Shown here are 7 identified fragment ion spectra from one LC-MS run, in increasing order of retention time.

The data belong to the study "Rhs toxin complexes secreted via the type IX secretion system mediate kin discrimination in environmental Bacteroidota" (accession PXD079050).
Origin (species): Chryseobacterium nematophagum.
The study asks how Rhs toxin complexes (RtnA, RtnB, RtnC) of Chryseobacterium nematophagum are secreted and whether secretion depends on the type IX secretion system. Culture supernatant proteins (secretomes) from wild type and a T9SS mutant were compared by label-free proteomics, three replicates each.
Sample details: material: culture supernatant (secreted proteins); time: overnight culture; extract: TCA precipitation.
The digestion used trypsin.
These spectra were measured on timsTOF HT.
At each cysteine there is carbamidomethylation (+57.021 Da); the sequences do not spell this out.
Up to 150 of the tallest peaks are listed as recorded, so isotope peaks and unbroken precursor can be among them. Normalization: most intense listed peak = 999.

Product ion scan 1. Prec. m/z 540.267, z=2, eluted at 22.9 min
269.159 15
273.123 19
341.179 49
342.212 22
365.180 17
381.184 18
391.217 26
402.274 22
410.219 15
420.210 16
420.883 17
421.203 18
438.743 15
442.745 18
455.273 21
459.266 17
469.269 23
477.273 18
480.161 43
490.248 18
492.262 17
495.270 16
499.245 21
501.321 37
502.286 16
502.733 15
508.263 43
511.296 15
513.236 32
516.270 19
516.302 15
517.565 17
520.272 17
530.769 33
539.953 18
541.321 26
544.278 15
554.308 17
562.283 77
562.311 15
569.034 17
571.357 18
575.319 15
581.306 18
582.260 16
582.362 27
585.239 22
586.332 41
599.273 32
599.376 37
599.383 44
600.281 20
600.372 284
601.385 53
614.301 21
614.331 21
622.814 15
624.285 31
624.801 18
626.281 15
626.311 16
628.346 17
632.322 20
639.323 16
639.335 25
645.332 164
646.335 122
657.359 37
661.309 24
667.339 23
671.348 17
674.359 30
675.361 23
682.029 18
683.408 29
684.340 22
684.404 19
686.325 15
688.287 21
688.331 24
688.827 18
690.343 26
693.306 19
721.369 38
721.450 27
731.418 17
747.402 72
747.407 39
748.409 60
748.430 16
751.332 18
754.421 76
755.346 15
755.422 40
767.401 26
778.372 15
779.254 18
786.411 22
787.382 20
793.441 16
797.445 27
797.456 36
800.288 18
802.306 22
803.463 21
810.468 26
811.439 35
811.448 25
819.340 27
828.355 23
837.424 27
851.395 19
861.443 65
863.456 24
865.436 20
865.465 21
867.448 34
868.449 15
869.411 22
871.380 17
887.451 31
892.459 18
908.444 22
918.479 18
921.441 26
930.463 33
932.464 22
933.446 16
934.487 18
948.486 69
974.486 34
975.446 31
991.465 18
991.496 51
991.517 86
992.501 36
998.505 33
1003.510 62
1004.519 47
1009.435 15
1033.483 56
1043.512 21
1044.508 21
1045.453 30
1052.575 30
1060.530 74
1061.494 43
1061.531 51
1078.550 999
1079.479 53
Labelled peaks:
* 402.274 = y4
* 600.372 = y6 +PT
* 747.407 = y7 +M[+15.9949]
* 861.443 = y8 +N
* 948.486 = y9 +S
* 480.161 = b4
* 582.362 = y6-H2O
* 683.408 = y7-CH4SO
* 797.456 = y8-CH4SO
* 930.463 = y9-H2O
* 508.263 = p-CH4SO++
Top candidate: MSNM[+15.9949]PTAAIK
Posterior probability: 0.90
Formula: C44H78N12O15S2; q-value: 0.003

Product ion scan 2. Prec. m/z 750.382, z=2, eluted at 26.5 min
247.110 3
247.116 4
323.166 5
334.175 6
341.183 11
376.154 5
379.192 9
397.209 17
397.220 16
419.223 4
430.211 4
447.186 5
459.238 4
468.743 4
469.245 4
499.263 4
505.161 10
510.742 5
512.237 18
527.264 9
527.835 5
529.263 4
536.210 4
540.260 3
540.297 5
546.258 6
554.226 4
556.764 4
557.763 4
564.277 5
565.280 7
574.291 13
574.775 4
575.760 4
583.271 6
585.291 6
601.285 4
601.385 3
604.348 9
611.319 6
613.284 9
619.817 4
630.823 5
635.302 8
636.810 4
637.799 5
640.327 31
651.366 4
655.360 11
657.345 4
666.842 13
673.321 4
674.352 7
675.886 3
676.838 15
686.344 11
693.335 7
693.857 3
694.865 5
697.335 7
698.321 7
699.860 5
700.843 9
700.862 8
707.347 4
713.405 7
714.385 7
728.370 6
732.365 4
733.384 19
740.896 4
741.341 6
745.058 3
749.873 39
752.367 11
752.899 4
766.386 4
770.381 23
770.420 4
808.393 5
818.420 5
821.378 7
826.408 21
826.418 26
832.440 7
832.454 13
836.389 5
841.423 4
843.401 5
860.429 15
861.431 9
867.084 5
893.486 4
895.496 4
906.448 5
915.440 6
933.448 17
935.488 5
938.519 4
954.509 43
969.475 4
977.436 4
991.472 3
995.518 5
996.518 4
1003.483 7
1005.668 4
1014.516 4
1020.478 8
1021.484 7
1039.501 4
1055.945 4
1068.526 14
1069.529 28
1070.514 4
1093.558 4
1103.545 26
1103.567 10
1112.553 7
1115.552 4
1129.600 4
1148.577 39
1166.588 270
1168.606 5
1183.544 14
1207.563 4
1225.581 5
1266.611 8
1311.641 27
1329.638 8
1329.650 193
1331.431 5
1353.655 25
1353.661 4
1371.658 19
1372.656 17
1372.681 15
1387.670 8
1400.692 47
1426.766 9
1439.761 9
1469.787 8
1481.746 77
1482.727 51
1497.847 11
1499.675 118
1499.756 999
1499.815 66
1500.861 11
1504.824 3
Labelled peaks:
* 397.209 = y3 +YSK
* 512.237 = y4 +D
* 640.327 = y5 +K
* 826.408 = y6 +W
* 954.509 = y7 +K
* 1069.529 = y8 +D
* 1166.588 = y9 +P
* 1329.650 = y10 +Y
* 1400.692 = y11 +A
* 700.843 = y11++
* 334.175 = b3 +VAY
* 546.258 = b5 +PD
* 674.352 = b6 +K
* 860.429 = b7 +W
* 1103.545 = b9 +KD
* 1266.611 = b10 +Y
* 1353.655 = b11 +S
* 379.192 = y3-H2O
* 808.393 = y6-H2O
* 468.743 = y7-H2O++
* 469.245 = y7-NH3++
* 1148.577 = y9-H2O
* 1311.641 = y10-H2O
* 843.401 = b7-NH3
* 832.440 = a7
* 1499.756 = p
* 341.183 = internal PDK
* 376.154 = internal YPD
* 430.211 = internal DKW
* 447.186 = internal AYPD
* 527.264 = internal PDKW
* 655.360 = internal PDKWK
* 770.381 = internal PDKWKD
* 861.431 = b7 isotope
Top candidate: VAYPDKWKDYSK
Posterior probability: 0.99
Formula: C71H102N16O20; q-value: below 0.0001

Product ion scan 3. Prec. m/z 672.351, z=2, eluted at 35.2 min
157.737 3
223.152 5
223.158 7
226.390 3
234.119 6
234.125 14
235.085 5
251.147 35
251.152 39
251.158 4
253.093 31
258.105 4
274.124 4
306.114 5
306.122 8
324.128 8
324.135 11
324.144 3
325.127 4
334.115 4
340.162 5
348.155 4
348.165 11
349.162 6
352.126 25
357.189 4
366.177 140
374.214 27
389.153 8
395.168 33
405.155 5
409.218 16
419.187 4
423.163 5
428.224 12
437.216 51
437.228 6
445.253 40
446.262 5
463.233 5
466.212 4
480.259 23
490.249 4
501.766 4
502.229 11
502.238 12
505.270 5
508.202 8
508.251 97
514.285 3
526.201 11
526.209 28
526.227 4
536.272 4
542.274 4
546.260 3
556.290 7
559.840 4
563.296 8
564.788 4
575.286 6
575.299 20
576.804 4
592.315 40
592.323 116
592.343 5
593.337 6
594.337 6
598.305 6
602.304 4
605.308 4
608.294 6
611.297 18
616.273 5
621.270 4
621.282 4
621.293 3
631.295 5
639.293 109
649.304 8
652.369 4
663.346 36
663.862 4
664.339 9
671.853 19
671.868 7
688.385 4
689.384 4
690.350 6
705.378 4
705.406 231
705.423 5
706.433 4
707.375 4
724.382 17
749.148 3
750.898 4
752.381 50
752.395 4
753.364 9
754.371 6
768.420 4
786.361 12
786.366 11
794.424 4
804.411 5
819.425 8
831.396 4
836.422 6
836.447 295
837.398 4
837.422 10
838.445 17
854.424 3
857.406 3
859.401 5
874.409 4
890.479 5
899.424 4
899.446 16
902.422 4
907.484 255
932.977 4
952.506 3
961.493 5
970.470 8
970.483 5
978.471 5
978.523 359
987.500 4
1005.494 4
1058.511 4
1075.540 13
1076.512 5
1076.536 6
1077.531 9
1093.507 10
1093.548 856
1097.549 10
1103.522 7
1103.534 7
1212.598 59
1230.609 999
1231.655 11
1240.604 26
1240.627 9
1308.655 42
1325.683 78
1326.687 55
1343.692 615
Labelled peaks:
* 374.214 = y3 +QAR
* 445.253 = y4 +A
* 592.323 = y5 +F
* 705.406 = y6 +L
* 836.447 = y7 +M
* 907.484 = y8 +A
* 978.523 = y9 +A
* 1093.548 = y10 +D
* 1230.609 = y11 +H
* 251.152 = b2 +IH
* 366.177 = b3 +D
* 437.216 = b4 +A
* 508.251 = b5 +A
* 639.293 = b6 +M
* 752.381 = b7 +L
* 899.446 = b8 +F
* 970.483 = b9 +A
* 357.189 = y3-NH3
* 428.224 = y4-NH3
* 575.299 = y5-NH3
* 688.385 = y6-NH3
* 819.425 = y7-NH3
* 961.493 = y9-NH3
* 1075.540 = y10-H2O
* 1076.512 = y10-NH3
* 1212.598 = y11-H2O
* 348.165 = b3-H2O
* 621.282 = b6-H2O
* 223.158 = a2
* 409.218 = a4
* 480.259 = a5
* 611.297 = a6
* 724.382 = a7
* 663.346 = p-H2O++
* 1343.692 = p
* 253.093 = internal HD
* 274.124 = internal AAM
* 389.153 = internal DAAM
* 395.168 = internal HDAA
* 689.384 = y6-NH3 isotope
* 1076.536 = y10-H2O isotope
Top candidate: IHDAAMLFAQAR
Posterior probability: 0.99
Formula: C59H94N18O16S; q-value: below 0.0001

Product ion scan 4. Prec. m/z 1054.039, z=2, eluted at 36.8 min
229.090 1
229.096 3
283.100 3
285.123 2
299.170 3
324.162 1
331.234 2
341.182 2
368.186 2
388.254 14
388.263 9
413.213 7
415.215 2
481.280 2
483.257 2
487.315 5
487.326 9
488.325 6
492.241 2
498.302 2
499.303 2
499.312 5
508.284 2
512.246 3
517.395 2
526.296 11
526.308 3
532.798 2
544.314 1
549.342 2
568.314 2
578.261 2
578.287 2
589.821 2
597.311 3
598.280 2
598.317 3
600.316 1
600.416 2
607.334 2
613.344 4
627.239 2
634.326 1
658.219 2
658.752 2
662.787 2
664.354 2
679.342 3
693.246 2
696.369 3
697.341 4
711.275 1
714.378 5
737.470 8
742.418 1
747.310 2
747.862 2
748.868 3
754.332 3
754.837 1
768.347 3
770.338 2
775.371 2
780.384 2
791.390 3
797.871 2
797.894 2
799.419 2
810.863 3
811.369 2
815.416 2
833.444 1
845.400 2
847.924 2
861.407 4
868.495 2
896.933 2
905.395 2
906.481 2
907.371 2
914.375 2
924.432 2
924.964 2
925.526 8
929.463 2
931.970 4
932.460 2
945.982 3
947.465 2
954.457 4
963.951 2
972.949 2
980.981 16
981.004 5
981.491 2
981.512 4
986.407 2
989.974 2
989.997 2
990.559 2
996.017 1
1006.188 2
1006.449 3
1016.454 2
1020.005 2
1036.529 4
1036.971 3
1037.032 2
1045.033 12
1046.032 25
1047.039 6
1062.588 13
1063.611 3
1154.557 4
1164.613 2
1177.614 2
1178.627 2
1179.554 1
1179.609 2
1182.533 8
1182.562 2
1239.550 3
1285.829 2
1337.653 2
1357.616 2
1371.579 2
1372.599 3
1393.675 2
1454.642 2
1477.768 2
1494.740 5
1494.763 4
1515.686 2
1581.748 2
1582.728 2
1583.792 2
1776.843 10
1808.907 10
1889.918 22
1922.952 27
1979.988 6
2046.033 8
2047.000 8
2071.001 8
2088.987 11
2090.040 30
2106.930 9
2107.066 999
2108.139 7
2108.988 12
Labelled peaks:
* 331.234 = y3 +LAK
* 388.254 = y4 +G
* 487.326 = y5 +V
* 600.416 = y6 +I
* 737.470 = y7 +H
* 868.495 = y8 +M
* 925.526 = y9 +G
* 1062.588 = y10 +H
* 1177.614 = y11 +D
* 1393.675 = y13 +TD
* 697.341 = y13++
* 1494.740 = y14 +T
* 747.862 = y14++
* 1581.748 = y15 +S
* 791.390 = y15++
* 847.924 = y16++ +L
* 1808.907 = y17 +N
* 1922.952 = y18 +N
* 299.170 = b3 +ALN
* 413.213 = b4 +N
* 526.296 = b5 +L
* 714.378 = b7 +ST
* 815.416 = b8 +T
* 1182.533 = b11 +DDH
* 1239.550 = b12 +G
* 754.332 = b14++ +MH
* 810.863 = b15++ +I
* 1776.843 = b17 +VG
* 1889.918 = b18 +L
* 980.981 = b19++ +A
* 508.284 = b5-H2O
* 696.369 = b7-H2O
* 498.302 = a5
* 1045.033 = p-H2O++
* 2107.066 = p
* 488.325 = y5 isotope
* 754.837 = b14++ isotope
* 811.369 = b15++ isotope
* 981.491 = b19++ isotope
* 1178.627 = y11 isotope
Top candidate: ALNNLSTTDDHGMHIVGLAK
Posterior probability: 0.90
Formula: C89H147N27O30S; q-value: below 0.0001

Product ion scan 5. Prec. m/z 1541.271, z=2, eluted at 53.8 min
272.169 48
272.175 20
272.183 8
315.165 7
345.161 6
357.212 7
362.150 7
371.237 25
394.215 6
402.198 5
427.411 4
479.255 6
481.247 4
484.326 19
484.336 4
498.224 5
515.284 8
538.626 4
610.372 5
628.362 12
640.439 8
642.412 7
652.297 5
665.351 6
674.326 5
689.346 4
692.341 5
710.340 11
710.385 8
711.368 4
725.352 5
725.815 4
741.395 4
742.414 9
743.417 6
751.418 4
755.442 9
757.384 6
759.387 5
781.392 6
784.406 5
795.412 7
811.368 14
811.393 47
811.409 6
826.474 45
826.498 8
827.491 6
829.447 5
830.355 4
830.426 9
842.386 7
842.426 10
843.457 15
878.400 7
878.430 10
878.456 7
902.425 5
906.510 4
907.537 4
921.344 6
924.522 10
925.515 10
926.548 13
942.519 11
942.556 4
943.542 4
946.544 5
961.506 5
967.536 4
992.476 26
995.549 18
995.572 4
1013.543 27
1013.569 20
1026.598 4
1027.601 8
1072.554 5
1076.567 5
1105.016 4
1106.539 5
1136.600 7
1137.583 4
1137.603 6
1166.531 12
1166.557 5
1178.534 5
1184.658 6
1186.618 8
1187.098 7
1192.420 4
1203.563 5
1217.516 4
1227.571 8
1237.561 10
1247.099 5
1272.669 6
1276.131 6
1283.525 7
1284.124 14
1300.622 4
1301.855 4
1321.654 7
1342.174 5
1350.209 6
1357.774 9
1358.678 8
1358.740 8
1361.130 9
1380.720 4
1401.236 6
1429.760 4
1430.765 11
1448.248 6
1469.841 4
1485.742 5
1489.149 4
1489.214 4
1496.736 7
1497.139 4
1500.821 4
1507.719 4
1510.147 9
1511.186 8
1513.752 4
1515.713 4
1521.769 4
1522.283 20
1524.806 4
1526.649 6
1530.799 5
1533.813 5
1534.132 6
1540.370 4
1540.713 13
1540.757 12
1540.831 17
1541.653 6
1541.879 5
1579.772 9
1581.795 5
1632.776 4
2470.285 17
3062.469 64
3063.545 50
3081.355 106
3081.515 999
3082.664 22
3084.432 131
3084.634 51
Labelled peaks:
* 781.392 = y6
* 878.430 = y7 +P
* 992.476 = y8 +N
* 1166.531 = y10 +SS
* 1237.561 = y11 +A
* 842.386 = y15++
* 1227.571 = y23++
* 1284.124 = y24++ +L
* 315.165 = b3 +ISN
* 402.198 = b4 +S
* 515.284 = b5 +I
* 628.362 = b6 +L
* 742.414 = b7 +N
* 843.457 = b8 +T
* 942.519 = b9 +V
* 1013.569 = b10 +A
* 924.522 = b9-H2O
* 995.549 = b10-H2O
* 1380.720 = b14-H2O
* 3081.515 = p
* 743.417 = b7 isotope
Top candidate: ISNSILNTVAPNSSAFIDASSNPEYNLSR
Posterior probability: 0.90
Formula: C132H209N37O48; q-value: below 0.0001

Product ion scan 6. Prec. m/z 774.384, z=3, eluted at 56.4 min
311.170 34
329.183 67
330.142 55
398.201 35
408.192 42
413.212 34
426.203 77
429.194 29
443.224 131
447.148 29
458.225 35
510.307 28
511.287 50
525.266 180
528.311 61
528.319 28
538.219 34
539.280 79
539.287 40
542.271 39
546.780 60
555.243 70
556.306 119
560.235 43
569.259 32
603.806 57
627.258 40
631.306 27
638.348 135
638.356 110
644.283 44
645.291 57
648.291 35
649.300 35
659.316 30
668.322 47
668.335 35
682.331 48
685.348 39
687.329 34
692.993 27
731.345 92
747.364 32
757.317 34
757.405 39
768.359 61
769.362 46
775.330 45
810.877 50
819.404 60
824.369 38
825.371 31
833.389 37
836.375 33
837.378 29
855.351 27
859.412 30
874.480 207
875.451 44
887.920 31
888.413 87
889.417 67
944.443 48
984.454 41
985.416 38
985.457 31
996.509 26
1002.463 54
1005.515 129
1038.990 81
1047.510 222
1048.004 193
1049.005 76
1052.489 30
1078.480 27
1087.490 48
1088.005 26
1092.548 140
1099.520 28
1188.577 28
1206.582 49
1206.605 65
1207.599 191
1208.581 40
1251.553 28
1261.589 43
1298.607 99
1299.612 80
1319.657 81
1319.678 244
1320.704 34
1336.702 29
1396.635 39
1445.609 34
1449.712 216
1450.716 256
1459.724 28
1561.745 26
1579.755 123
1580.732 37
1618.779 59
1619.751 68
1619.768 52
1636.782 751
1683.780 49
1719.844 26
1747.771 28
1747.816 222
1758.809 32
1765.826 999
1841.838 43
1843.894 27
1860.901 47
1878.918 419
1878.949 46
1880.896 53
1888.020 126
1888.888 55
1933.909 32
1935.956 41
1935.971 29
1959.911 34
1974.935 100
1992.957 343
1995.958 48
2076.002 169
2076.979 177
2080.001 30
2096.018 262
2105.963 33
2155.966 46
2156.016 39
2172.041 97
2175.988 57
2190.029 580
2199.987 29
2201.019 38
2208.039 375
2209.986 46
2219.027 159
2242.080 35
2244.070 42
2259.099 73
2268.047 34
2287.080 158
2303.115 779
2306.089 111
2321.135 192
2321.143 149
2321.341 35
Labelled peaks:
* 525.266 = y4
* 638.348 = y5 +L
* 874.480 = y7 +VH
* 1005.515 = y8 +M
* 1092.548 = y9 +S
* 546.780 = y9++
* 1206.605 = y10 +N
* 603.806 = y10++
* 1319.678 = y11 +L
* 1450.716 = y12 +M
* 1579.755 = y13 +E
* 1636.782 = y14 +G
* 1765.826 = y15 +E
* 1878.918 = y16 +L
* 1992.957 = y17 +N
* 1047.510 = y18++ +T
* 2208.039 = y19 +N
* 329.183 = b3 +INT
* 443.224 = b4 +N
* 556.306 = b5 +L
* 685.348 = b6 +E
* 1002.463 = b9 +GEM
* 1683.780 = b15
* 1959.911 = b17 +LY
* 1088.005 = b19++ +QS
* 757.405 = y6-H2O
* 1188.577 = y10-H2O
* 1561.745 = y13-H2O
* 1618.779 = y14-H2O
* 1619.751 = y14-NH3
* 1747.816 = y15-H2O
* 1860.901 = y16-H2O
* 1974.935 = y17-H2O
* 2076.002 = y18-H2O
* 2076.979 = y18-NH3
* 1038.990 = y18-NH3++
* 2190.029 = y19-H2O
* 311.170 = b3-H2O
* 426.203 = b4-NH3
* 539.280 = b5-NH3
* 668.322 = b6-NH3
* 984.454 = b9-H2O
* 985.416 = b9-NH3
* 1298.607 = b12-H2O
* 833.389 = b15-H2O++
* 528.311 = a5
* 2321.135 = p
* 330.142 = internal NTN
* 458.225 = internal TNLE
* 542.271 = internal HLYQ
* 985.457 = b9-H2O isotope
* 1048.004 = y18++ isotope
* 1299.612 = b12-H2O isotope
Top candidate: INTNLEGEMLNSMVHLYQSK
Posterior probability: 0.99
Formula: C99H161N27O33S2; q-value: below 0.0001

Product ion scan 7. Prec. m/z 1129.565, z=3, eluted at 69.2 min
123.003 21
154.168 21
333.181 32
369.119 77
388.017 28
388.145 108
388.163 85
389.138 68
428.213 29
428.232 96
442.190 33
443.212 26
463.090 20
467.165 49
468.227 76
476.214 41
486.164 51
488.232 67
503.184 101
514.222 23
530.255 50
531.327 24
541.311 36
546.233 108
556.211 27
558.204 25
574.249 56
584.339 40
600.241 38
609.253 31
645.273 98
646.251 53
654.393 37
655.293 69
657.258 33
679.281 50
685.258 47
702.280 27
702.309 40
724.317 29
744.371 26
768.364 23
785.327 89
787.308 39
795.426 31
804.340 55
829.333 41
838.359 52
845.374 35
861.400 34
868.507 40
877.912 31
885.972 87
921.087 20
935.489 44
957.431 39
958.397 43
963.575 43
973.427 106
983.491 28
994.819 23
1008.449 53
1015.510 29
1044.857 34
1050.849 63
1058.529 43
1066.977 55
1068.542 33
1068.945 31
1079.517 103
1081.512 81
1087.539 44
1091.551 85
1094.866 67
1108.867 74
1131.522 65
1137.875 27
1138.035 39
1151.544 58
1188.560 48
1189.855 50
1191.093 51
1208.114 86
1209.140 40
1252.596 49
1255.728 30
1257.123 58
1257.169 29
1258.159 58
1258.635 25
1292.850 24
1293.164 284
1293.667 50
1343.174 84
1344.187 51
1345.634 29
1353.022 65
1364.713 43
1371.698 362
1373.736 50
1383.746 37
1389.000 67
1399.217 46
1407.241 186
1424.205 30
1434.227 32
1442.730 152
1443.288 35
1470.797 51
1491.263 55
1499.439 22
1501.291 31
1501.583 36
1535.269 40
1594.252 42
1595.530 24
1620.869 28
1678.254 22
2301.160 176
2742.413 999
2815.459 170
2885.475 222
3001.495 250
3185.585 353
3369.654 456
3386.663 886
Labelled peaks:
* 428.232 = y4
* 541.311 = y5 +L
* 654.393 = y6 +I
* 1255.728 = y12
* 2301.160 = y20
* 1257.169 = y22++ +VI
* 1343.174 = y24++ +TA
* 2742.413 = y25 +G
* 1371.698 = y25++
* 1407.241 = y26++ +A
* 1442.730 = y27++ +A
* 3185.585 = y29 +WD
* 1091.551 = y30+++ +S
* 388.163 = b3 +NSW
* 503.184 = b4 +D
* 645.273 = b6 +AA
* 702.280 = b7 +G
* 973.427 = b10 +TAV
* 877.912 = b16++
* 963.575 = y10-NH3
* 1434.227 = y27-NH3++
* 1491.263 = y28-H2O++
* 486.164 = b4-NH3
* 556.211 = b5-H2O
* 685.258 = b7-NH3
* 785.327 = b8-H2O
* 1008.449 = b18-NH3++
* 3386.663 = p
Top candidate: NSWDAAGTAVIWDMVHYDVQFIGGVILHSGK
Posterior probability: 0.90
Formula: C155H228N40O44S; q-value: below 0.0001; Protein: Protein translocase subunit SecA (secA, A0A3M7TCD5)